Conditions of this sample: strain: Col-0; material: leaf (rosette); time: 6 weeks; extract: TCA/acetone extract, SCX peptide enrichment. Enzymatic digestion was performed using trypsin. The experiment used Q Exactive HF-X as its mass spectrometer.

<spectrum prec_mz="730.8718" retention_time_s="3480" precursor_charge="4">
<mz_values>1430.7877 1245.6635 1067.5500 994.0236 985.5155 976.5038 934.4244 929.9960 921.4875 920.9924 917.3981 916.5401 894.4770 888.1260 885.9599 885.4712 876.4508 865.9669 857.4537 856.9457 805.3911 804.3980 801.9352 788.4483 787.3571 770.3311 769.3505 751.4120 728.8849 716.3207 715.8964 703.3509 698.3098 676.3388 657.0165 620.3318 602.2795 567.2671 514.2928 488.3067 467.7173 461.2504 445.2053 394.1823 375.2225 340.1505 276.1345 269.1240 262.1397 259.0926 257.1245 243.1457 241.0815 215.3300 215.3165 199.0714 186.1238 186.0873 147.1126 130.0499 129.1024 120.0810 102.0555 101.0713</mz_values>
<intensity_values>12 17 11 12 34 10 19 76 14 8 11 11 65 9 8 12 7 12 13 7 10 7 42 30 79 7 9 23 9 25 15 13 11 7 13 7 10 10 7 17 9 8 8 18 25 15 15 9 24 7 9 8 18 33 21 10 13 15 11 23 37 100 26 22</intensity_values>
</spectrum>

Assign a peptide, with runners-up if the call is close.
* (+42.01)-SETNKNAFQAGQTAGKAEEKSNVLLDK (prob. 99%)

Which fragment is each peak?
147.1126 is y1+ +K | 262.1397 is y2+ +D | 375.2225 is y3+ +L | 488.3067 is y4+ +L | 788.4483 is y7+ +SNV | 916.5401 is y8+ +K | 1245.6635 is y11+ +AEE | 1430.7877 is y13+ +GK | 715.8964 is y13++ | 751.4120 is y14++ +A | 801.9352 is y15++ +T | 865.9669 is y16++ +Q | 894.4770 is y17++ +G | 929.9960 is y18++ +A | 620.3318 is y18+++ | 994.0236 is y19++ +Q | 1067.5500 is y20++ +F | 888.1260 is y25+++ | 130.0499 is b1+ +(+42.01)-S | 259.0926 is b2+ +E | 602.2795 is b5+ +TNK | 716.3207 is b6+ +N | 787.3571 is b7+ +A | 394.1823 is b7++ | 934.4244 is b8+ +F | 467.7173 is b8++ | 567.2671 is b10++ +QA | 129.1024 is y1-H2O+ | 514.2928 is y9-H2O++ | 857.4537 is y16-NH3++ | 885.4712 is y17-H2O++ | 885.9599 is y17-NH3++ | 920.9924 is y18-H2O++ | 921.4875 is y18-NH3++ | 985.5155 is y19-NH3++ | 241.0815 is b2-H2O+ | 698.3098 is b6-H2O+ | 769.3505 is b7-H2O+ | 770.3311 is b7-NH3+ | 917.3981 is b8-NH3+ | 102.0555 is a1+ | 186.0873 is internal NA | 186.1238 is internal GK | 243.1457 is internal NK | 257.1245 is internal QAG | 276.1345 is internal FQ | 461.2504 is internal KNAF | 101.0713 is Q immonium | 120.0810 is F immonium